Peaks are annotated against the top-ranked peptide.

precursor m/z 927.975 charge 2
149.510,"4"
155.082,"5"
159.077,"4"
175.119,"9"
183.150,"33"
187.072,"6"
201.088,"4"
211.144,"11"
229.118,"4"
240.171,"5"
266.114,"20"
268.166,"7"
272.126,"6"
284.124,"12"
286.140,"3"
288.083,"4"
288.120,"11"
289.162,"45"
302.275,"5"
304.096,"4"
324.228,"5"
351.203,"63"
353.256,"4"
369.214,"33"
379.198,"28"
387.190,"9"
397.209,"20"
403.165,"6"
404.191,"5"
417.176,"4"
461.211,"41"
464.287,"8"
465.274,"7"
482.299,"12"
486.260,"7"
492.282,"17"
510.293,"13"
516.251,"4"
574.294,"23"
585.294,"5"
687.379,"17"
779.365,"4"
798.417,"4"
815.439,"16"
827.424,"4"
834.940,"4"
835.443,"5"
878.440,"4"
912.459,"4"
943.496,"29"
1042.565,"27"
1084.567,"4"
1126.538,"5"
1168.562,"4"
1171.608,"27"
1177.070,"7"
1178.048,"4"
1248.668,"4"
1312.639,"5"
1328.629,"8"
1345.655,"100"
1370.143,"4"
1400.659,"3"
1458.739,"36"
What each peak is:
- y1, 175.12
- y2, 289.16
- y3, 404.19
- y4, 461.21
- y5, 574.29
- y6, 687.38
- y7, 815.44
- y8, 943.50
- y9, 1042.57
- y10, 1171.61
- y11, 1345.66
- y12, 1458.74
- y14++, 834.94
- b2, 187.07
- b3, 284.12
- b4, 397.21
- b5, 510.29
- b10, 1168.56
- y7-NH3, 798.42
- y11-NH3, 1328.63
- b3-H2O, 266.11
- b4-H2O, 379.20
- b5-H2O, 492.28
- a2, 159.08
- a4, 369.21
- a5, 482.30
- internal GP, 155.08
- internal PI-CO, 183.15
- internal PI, 211.14
- internal EV, 229.12
- internal GPI, 268.17
- internal LGD, 286.14
- internal C(pam)E, 304.10
- internal PII, 324.23
- internal C(pam)EV, 403.17
- internal IC(pam)EV, 516.25
- y14++ isotope, 835.44
Proposed peptide: EGPIIC(pam)EVQQLLGDNR, probability 0.90
PTMs: propionamide on C6
Theoretical neutral mass: 1853.9305 Da
Share of listed intensity explained: 76%
Bonds covered: 14 of 15
From protein: ATP synthase subunit beta, chloroplastic (atpB, D1J7B4)
Position in protein: 47-62
Residues whose order the peaks leave open: E1-G2

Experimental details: The sample analysed here came from Ectocarpus siliculosus. Experimental condition: strain: Ec32; material: histones from isolated nuclei; extract: acid-extracted histones, SDS-PAGE gel band, protease digest. enzyme=trypsin. Acquired on Q Exactive HF-X with HCD.